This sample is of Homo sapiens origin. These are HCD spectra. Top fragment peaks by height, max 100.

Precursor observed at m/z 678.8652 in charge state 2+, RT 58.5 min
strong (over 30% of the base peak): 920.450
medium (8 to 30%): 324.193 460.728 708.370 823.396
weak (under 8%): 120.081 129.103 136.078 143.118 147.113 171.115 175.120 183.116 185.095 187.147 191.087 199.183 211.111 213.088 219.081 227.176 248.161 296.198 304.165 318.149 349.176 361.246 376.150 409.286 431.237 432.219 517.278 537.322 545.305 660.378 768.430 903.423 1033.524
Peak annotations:
| m/z | ion |
|---|---|
| 136.08 | imm Y |
| 175.12 | y1 |
| 183.12 | a2 |
| 185.10 | int. PD-CO |
| 211.11 | b2 |
| 213.09 | int. PD |
| 227.18 | int. LL |
| 296.20 | a3 |
| 304.17 | y2 |
| 324.19 | b3 |
| 376.15 | int. PDY |
| 432.22 | y3 |
| 460.73 | y7(2+) |
| 545.31 | y4 |
| 708.37 | y5 |
| 823.40 | y6 |
| 903.42 | y7-NH3 |
| 920.45 | y7 |
First choice: (pyro)-QVLLPDYLQER
Certainty: 99%
Mods: cyclisation to pyroglutamate on the N-terminus; Elemental formula: C62H97N15O19; Matched intensity: 79%; Protein's organism: Homo sapiens